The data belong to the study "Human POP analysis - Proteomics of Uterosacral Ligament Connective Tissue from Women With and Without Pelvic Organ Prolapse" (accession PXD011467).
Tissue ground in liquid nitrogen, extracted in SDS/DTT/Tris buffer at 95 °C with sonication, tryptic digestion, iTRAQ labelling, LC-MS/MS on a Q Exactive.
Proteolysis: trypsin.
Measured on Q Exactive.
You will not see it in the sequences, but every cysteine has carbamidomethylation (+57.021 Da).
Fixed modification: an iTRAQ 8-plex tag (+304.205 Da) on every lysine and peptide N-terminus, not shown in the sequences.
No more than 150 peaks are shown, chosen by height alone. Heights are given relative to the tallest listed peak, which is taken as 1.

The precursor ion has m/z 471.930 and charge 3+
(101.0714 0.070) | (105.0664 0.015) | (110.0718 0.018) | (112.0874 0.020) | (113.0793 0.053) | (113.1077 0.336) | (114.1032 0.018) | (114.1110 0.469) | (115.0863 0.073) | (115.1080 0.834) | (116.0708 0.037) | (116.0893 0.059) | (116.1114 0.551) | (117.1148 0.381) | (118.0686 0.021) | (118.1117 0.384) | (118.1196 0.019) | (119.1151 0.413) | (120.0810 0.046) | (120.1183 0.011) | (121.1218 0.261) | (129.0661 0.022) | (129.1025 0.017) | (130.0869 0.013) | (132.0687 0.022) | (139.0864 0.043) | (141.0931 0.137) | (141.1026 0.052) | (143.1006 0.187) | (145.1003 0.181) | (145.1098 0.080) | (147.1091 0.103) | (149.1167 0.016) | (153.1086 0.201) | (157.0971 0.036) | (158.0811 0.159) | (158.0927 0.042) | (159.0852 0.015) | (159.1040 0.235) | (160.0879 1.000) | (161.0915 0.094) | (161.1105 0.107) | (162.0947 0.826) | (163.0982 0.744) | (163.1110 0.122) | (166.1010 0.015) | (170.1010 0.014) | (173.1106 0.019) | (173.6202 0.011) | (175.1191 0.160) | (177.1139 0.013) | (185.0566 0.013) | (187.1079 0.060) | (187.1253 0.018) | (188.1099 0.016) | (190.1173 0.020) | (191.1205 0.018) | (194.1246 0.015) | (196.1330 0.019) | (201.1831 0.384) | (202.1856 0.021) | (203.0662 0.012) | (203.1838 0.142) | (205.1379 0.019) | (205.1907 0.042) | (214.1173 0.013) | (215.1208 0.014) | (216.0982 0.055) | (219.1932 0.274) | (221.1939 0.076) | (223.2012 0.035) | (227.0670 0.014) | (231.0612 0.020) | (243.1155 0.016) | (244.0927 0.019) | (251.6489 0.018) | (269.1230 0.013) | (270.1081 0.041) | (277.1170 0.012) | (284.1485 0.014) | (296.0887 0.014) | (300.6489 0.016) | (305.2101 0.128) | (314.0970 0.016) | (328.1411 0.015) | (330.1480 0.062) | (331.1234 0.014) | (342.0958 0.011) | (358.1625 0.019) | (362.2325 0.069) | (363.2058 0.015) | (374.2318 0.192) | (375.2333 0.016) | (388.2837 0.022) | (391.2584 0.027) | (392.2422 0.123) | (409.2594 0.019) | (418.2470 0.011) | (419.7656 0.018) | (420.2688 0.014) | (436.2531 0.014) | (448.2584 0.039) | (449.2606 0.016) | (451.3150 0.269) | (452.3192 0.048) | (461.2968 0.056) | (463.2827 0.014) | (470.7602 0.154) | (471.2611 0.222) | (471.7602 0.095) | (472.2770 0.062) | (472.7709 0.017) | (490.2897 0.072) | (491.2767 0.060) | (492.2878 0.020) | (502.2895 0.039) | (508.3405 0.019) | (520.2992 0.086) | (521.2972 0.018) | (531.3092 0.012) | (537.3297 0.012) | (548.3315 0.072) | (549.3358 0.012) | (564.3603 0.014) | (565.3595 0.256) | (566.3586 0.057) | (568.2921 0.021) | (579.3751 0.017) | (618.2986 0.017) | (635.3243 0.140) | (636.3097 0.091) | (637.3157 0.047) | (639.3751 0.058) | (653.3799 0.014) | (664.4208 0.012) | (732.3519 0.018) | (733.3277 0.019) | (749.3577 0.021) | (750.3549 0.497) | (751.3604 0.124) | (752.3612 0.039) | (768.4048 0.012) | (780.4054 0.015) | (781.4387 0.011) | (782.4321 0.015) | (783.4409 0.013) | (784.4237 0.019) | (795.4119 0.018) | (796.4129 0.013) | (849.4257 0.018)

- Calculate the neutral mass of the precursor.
  Neutral mass: 1412.768 Da; formula: (m/z − 1.00728) × 3.

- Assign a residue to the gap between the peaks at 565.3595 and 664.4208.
  Peak-to-peak difference 99.0613; matches valine (V), residue mass 99.0684.

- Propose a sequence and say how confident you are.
  SQDDVNK (99%)

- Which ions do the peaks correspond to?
  101.0714 Imm-Q
113.1077 reporter ion
114.1032 reporter ion
114.1110 reporter ion
115.1080 reporter ion
116.1114 reporter ion
117.1148 reporter ion
118.1117 reporter ion
118.1196 reporter ion
119.1151 reporter ion
120.1183 reporter ion
121.1218 reporter ion
305.2101 whole tag
392.2422 b1
451.3150 y1
452.3192 y1 isotope
502.2895 b2-H2O
520.2992 b2
548.3315 y2-NH3
549.3358 y2-NH3 isotope
565.3595 y2
566.3586 y2 isotope
618.2986 b3-NH3
635.3243 b3
664.4208 y3
732.3519 b4-H2O
733.3277 b4-NH3
750.3549 b4
751.3604 b4 isotope
752.3612 b4 2nd isotope
849.4257 b5

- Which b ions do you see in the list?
  b1, b2, b3, b4 and b5.

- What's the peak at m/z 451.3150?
  The peak at m/z 451.3150 is the ion y1, which here means the last residue (K), charge 1+.

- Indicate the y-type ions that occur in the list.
  y1, y2 and y3.